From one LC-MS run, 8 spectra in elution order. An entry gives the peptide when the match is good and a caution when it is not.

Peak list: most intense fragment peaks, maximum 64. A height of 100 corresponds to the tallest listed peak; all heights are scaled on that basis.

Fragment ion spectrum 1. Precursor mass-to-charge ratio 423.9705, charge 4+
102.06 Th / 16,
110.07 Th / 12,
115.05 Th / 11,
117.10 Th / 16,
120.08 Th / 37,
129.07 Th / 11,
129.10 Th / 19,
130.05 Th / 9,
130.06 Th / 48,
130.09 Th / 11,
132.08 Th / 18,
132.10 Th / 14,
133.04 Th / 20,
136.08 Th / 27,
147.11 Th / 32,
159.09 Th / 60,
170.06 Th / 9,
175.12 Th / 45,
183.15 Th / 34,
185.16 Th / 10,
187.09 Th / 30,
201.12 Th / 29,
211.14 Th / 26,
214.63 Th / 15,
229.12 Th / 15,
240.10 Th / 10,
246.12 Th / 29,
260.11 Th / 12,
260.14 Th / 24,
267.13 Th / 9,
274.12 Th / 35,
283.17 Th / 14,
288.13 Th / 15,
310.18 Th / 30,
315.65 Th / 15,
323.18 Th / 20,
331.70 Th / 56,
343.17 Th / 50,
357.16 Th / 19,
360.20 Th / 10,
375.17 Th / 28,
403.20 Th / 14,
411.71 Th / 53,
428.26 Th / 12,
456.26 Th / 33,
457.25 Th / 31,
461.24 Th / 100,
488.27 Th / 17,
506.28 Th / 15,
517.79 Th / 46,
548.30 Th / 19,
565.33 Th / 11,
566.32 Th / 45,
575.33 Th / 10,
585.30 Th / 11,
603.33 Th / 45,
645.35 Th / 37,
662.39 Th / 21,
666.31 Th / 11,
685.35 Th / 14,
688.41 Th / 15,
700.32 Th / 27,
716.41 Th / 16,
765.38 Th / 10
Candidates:
1) SWTWPLVC[Carbamidomethyl]PPHRR with an M+1 precursor | 99%
Elemental formula: C78H114N24O17S
Annotation: 175.12 (y1) | 565.33 (y4) | 283.17 (y4^2) | 662.39 (y5) | 331.70 (y5^2) | 411.71 (y6^2) | 461.24 (y7^2) | 517.79 (y8^2) | 566.32 (y9^2) | 274.12 (b2) | 375.17 (b3) | 548.30 (y4-NH3) | 645.35 (y5-NH3) | 323.18 (y5-NH3^2) | 403.20 (y6-NH3^2) | 357.16 (b3-H2O) | 246.12 (a2) | 183.15 (int PL-CO) | 211.14 (int PL) | 260.11 (int VC[Carbamidomethyl]) | 260.14 (int WT-CO) | 288.13 (int WT) | 488.27 (int PPHR) | 110.07 (immonium H) | 133.04 (immonium C(cam)) | 159.09 (immonium W)

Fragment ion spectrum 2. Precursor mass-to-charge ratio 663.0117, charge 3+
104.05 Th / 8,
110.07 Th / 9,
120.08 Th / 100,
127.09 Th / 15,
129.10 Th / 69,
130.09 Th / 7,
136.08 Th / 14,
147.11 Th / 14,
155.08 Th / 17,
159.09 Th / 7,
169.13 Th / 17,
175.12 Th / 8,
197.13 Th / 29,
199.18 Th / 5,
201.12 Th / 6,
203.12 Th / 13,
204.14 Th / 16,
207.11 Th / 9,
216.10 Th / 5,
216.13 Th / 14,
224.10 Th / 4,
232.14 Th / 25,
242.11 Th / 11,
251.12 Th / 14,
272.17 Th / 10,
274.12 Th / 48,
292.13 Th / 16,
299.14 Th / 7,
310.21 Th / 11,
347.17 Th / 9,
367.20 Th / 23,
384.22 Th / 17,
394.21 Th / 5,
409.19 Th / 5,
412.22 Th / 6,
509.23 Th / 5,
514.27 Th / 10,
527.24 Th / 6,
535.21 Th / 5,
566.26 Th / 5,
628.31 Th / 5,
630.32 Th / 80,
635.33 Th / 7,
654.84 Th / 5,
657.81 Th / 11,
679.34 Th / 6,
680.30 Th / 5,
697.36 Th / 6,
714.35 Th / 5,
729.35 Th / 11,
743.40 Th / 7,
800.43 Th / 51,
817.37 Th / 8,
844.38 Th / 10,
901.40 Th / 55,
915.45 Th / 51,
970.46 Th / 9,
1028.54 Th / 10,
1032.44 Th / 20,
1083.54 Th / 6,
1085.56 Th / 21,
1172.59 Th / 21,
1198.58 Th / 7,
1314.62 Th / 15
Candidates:
1) FSKPVLPGETIHTDMWK with an M+1 precursor | 75%
Annotation: 147.11 (y1) | 680.30 (y5) | 817.37 (y6) | 409.19 (y6^2) | 1314.62 (y11) | 657.81 (y11^2) | 714.35 (y12^2) | 129.10 (y1-H2O) | 130.09 (y1-NH3) | 224.10 (y3-NH3^2) | 207.11 (a2) | 104.05 (immonium M) | 110.07 (immonium H) | 120.08 (immonium F) | 159.09 (immonium W)

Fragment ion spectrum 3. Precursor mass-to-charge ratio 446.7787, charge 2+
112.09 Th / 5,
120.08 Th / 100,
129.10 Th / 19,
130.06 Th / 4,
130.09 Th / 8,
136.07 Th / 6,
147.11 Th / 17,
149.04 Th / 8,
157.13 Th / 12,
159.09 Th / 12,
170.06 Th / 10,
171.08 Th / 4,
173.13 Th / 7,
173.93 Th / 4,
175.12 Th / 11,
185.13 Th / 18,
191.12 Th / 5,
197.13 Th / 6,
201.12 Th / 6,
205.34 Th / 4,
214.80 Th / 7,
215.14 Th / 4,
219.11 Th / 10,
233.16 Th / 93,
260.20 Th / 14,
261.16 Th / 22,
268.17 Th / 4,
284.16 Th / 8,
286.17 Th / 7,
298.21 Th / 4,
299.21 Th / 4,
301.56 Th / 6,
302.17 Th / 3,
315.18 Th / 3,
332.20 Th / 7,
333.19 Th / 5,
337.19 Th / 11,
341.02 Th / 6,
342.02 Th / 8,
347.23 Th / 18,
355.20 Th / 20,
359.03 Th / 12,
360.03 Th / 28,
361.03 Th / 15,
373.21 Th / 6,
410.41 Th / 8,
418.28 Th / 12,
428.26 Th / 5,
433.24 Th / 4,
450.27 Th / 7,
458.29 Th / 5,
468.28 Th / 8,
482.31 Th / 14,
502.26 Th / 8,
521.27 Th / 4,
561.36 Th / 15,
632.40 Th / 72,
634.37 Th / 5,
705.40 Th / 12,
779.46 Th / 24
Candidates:
1) LFALTSIK | 99%
Elemental formula: C43H73N9O11
Precursor mass error: -0.1 ppm
Annotation: 147.11 (y1) | 260.20 (y2) | 347.23 (y3) | 561.36 (y5) | 632.40 (y6) | 779.46 (y7) | 261.16 (b2) | 332.20 (b3) | 129.10 (y1-H2O) | 130.09 (y1-NH3) | 233.16 (a2) | 157.13 (int AL-CO) | 173.13 (int SI-CO) | 185.13 (int AL) | 191.12 (int FA-CO) | 201.12 (int SI) | 219.11 (int FA) | 268.17 (int ALT-H2O) | 284.16 (int LTS-H2O) | 286.17 (int ALT) | 302.17 (int LTS) | 373.21 (int ALTS) | 433.24 (int FALT) | 120.08 (immonium F)

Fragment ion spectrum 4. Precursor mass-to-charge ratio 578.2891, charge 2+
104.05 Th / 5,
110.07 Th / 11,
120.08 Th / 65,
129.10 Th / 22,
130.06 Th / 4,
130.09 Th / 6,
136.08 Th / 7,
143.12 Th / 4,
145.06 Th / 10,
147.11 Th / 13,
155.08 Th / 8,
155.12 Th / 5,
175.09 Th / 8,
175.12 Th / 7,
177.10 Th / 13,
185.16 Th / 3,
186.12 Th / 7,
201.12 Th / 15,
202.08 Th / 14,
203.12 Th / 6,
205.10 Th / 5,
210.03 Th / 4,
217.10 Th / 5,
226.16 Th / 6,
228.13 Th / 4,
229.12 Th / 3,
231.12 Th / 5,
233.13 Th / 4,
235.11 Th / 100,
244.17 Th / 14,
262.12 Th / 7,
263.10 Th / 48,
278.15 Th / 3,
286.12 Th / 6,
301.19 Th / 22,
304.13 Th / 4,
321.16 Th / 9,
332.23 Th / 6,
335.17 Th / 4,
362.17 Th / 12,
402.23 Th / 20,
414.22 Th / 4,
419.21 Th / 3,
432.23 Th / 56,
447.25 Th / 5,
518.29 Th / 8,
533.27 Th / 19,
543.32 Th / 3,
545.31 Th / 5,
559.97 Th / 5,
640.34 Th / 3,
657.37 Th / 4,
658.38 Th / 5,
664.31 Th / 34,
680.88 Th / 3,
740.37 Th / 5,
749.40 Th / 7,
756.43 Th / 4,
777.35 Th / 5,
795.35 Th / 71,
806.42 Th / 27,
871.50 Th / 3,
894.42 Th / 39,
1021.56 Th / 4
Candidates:
1) SGGFGGFLPGMK with an M+1 precursor | 99%
Elemental formula: C53H79N13O14S
Annotation: 147.11 (y1) | 278.15 (y2) | 335.17 (y3) | 432.23 (y4) | 545.31 (y5) | 749.40 (y7) | 806.42 (y8) | 145.06 (b2) | 202.08 (b3) | 129.10 (y1-H2O) | 130.09 (y1-NH3) | 414.22 (y4-H2O) | 262.12 (int GGF) | 286.12 (int PGM) | 104.05 (immonium M) | 120.08 (immonium F)

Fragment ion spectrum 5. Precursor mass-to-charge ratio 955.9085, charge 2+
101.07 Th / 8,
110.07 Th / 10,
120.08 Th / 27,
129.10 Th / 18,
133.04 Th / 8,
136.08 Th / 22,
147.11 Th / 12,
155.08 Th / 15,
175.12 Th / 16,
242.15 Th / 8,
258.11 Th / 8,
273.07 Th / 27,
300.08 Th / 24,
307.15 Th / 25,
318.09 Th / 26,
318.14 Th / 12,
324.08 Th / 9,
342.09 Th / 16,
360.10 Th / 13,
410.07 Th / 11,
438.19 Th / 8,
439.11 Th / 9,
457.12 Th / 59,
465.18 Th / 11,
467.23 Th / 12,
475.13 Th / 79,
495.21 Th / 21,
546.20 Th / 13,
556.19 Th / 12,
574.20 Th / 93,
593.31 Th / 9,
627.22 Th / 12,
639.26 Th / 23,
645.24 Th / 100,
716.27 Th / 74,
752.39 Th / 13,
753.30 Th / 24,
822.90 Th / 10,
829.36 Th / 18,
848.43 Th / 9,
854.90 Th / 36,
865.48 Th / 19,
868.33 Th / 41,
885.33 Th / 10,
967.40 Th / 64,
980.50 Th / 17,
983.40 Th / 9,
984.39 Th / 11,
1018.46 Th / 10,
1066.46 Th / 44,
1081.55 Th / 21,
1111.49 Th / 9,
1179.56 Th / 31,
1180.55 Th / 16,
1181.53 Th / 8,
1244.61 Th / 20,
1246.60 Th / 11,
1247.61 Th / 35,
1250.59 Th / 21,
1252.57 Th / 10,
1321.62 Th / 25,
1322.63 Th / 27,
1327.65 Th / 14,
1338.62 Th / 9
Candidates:
1) DDSDVQ[Deamidated]ALVVDNGSGMC[Carbamidomethyl]K | 80%
2) DDSDVQALVVDNGSGMC[Carbamidomethyl]K with an M+1 precursor | 10%
A deamidated peptide is hard to tell from a heavier isotope of the unmodified one.
Annotation (best match): 147.11 (y1) | 307.15 (y2) | 438.19 (y3) | 495.21 (y4) | 639.26 (y6) | 753.30 (y7) | 868.33 (y8) | 967.40 (y9) | 1066.46 (y10) | 1179.56 (y11) | 1250.59 (y12) | 318.09 (b3) | 129.10 (y1-H2O) | 300.08 (b3-H2O) | 133.04 (immonium C(cam))

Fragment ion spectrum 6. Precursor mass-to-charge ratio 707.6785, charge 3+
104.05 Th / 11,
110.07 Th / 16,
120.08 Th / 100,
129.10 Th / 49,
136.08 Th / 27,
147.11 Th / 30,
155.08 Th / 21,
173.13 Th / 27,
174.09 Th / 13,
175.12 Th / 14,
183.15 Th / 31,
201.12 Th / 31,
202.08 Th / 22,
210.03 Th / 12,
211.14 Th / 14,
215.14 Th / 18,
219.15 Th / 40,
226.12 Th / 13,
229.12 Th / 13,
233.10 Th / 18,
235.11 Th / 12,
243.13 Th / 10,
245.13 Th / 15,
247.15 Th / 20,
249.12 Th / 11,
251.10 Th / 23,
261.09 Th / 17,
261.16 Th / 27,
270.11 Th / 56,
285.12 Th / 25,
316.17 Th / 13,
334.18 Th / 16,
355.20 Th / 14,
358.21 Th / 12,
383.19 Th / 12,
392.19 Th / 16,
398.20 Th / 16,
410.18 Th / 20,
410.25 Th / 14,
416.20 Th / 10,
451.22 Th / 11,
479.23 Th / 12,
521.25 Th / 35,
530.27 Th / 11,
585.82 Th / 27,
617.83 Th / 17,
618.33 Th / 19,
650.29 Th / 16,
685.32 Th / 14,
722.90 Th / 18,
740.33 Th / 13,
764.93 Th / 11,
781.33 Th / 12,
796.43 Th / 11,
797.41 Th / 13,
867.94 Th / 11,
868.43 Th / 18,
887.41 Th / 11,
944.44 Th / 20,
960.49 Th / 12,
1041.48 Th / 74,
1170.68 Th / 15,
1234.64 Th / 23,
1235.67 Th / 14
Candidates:
1) FVSYVTPGDLPGFNYAMNK with an M+1 precursor | 99%
Elemental formula: C99H142N22O28S
Annotation: 147.11 (y1) | 261.16 (y2) | 392.19 (y3) | 740.33 (y6) | 887.41 (y7) | 944.44 (y8) | 1041.48 (y9) | 521.25 (y9^2) | 247.15 (b2) | 334.18 (b3) | 129.10 (y1-H2O) | 316.17 (b3-H2O) | 479.23 (b4-H2O) | 219.15 (a2) | 270.11 (int PGD) | 355.20 (int VTPG) | 383.19 (int PGDL) | 451.22 (int SYVT) | 650.29 (int PGFNYA) | 104.05 (immonium M) | 120.08 (immonium F) | 136.08 (immonium Y)

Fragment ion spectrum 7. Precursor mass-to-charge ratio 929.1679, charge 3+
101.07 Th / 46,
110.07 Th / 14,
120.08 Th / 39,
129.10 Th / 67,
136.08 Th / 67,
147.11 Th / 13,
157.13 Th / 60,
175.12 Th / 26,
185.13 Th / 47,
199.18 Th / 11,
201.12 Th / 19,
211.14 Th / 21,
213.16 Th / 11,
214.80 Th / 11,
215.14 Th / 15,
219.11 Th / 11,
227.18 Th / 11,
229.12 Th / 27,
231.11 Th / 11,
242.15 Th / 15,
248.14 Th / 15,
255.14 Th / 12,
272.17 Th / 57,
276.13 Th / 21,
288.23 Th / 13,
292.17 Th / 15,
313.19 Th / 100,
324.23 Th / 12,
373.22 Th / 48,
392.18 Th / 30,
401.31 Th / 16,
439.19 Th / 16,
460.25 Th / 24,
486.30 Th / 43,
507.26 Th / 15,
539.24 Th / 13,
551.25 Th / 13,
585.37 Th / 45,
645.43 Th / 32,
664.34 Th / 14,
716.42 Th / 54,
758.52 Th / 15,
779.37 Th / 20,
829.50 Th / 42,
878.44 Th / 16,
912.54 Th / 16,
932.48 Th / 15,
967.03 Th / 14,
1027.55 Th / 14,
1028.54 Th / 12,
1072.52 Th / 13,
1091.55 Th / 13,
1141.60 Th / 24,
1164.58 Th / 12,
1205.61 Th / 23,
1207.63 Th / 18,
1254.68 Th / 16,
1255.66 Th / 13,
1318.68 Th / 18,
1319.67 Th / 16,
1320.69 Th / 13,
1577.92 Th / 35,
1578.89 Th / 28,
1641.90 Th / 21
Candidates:
1) AIQFYLDYKPLLLNDM[Oxidation]LMVLTPR with an M+2 precursor | 99%
Elemental formula: C130H207N29O34S2
Annotation: 175.12 (y1) | 272.17 (y2) | 373.22 (y3) | 486.30 (y4) | 585.37 (y5) | 716.42 (y6) | 829.50 (y7) | 1091.55 (y9) | 1205.61 (y10) | 1318.68 (y11) | 1641.90 (y14) | 967.03 (y16^2) | 185.13 (b2) | 313.19 (b3) | 460.25 (b4) | 1578.89 (b13) | 255.14 (y2-NH3) | 1141.60 (y10-CH4SO) | 1254.68 (y11-CH4SO) | 157.13 (a2) | 199.18 (int LL-CO) | 201.12 (int LD-CO) | 211.14 (int PL) | 213.16 (int VL) | 215.14 (int LT) | 227.18 (int LL) | 229.12 (int LD) | 242.15 (int IQ) | 248.14 (int QF-CO) | 276.13 (int QF) | 292.17 (int YK) | 324.23 (int PLL) | 392.18 (int YLD) | 101.07 (immonium Q) | 120.08 (immonium F) | 136.08 (immonium Y)

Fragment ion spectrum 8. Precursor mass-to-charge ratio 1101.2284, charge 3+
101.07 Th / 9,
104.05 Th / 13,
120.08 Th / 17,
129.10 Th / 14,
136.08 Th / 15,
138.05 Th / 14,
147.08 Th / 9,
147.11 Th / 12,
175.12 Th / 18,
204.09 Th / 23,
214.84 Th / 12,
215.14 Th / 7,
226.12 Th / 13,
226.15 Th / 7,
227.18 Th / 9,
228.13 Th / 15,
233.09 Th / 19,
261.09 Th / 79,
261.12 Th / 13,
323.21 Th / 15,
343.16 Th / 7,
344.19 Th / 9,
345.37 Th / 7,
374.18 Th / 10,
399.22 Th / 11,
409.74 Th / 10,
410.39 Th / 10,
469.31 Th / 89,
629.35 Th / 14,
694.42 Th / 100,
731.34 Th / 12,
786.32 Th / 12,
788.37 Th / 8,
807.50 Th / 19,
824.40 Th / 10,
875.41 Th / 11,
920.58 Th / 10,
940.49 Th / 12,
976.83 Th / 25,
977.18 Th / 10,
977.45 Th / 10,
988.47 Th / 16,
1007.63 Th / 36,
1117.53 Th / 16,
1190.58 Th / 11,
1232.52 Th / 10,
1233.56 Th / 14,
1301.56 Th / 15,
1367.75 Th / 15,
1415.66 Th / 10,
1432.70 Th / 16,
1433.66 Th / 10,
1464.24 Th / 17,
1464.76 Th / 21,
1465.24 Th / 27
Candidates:
1) MEIPPFNQFGSLEDSLQSC[Carbamidomethyl]LSLIPQPPKK with an M+1 precursor | 85%
Elemental formula: C148H234N36O45S2
Annotation: 147.11 (y1) | 469.31 (y4) | 694.42 (y6) | 807.50 (y7) | 920.58 (y8) | 1007.63 (y9) | 1367.75 (y12) | 1464.24 (y26^2) | 261.09 (b2) | 374.18 (b3) | 129.10 (y1-H2O) | 233.09 (a2) | 226.15 (int PK) | 227.18 (int LI) | 323.21 (int PPK) | 731.34 (int PPFNQF) | 101.07 (immonium Q) | 104.05 (immonium M) | 120.08 (immonium F)

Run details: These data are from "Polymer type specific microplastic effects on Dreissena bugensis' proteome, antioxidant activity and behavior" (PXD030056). The sample was sourced from Dreissena rostriformis bugensis. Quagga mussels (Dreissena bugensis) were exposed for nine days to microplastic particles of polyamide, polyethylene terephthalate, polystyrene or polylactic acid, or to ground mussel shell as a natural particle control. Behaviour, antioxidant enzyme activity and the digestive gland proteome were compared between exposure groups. Recorded for this sample: material: digestive gland. The digesting enzyme was trypsin. What were the spectra measured on? Q Exactive HF-X.